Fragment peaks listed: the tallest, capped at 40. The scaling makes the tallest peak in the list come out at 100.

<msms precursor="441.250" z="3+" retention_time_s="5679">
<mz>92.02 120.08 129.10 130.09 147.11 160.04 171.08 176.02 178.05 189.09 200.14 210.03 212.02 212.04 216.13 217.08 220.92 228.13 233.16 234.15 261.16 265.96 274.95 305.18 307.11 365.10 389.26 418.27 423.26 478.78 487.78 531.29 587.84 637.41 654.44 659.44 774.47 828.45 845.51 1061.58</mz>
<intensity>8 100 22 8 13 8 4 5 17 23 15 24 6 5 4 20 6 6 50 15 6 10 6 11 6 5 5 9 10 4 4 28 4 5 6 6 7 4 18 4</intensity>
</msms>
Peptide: FISEADKLLASK
Reliability: 0.99
Monoisotopic mass: 1320.7289 Da
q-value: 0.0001
Protein: Ribosome-recycling factor, mitochondrial (mRRF1, Q8T0M6)
Location: 236-247
Observed mass: 1320.728 Da
Residues the ladder does not order: K7-L8
Peak annotations:
immonium F: 120.08
y1-H2O: 129.10
y1-NH3: 130.09
y1: 147.11
internal SE-CO: 189.09
y2-H2O: 216.13
internal SE: 217.08
a2: 233.16
y2: 234.15
b2: 261.16
y3: 305.18
y4: 418.27
y8²⁺: 423.26
y9-H2O²⁺: 478.78
y9²⁺: 487.78
y10²⁺: 531.29
y11²⁺: 587.84
y6: 659.44
y7: 774.47
y8: 845.51
y10: 1061.58

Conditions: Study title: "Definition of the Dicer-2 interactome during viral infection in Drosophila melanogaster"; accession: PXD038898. This sample is of Drosophila melanogaster origin. The sample: material: whole adult flies; extract: anti-GFP immunoprecipitate. The digest was prepared with trypsin. The mass spectrometer was Q Exactive.